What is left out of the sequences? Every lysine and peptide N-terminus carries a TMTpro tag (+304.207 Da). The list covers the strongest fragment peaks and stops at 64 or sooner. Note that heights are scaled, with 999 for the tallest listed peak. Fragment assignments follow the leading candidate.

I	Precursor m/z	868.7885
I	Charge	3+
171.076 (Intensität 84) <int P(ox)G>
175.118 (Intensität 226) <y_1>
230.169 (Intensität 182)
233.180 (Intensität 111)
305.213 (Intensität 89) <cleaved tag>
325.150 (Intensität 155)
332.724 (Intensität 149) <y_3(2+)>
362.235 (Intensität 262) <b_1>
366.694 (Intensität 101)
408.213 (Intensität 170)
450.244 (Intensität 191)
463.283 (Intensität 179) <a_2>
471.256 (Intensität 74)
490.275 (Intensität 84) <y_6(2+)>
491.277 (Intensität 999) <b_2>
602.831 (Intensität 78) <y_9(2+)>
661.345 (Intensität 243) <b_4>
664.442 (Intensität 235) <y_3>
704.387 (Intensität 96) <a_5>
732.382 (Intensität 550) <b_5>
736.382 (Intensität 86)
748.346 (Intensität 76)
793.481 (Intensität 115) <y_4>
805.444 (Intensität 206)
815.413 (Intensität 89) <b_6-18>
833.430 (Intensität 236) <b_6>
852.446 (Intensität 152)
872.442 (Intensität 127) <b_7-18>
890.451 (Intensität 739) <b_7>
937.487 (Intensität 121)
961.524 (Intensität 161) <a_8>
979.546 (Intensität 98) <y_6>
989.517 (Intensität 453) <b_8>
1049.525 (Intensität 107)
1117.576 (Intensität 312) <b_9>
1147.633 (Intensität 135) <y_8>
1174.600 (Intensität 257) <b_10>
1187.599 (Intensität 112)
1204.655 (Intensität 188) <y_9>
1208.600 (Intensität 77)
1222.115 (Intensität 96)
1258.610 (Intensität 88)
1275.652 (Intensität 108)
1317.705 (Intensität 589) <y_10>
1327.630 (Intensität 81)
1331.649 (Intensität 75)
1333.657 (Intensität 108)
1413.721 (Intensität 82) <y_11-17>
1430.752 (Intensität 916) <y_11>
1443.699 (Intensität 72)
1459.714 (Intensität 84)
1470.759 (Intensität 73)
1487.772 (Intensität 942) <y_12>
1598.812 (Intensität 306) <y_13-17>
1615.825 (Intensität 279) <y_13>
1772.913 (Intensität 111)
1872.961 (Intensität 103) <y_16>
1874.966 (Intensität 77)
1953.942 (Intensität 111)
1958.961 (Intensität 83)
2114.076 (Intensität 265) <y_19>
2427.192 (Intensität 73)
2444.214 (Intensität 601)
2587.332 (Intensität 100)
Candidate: GEP(ox)GATGVQGP(ox)P(ox)GPAGEEGKR - moderate, 75%; else another sequence or form - very low, 25%

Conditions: Sample source (organism): Mus musculus. Recorded for this sample: strain: C57BL/6J; genotype: wild type; mixed in run: ages 6, 15, 24 and 30 months. Proteolysis was carried out with trypsin. The instrument in this experiment was Orbitrap Fusion Lumos.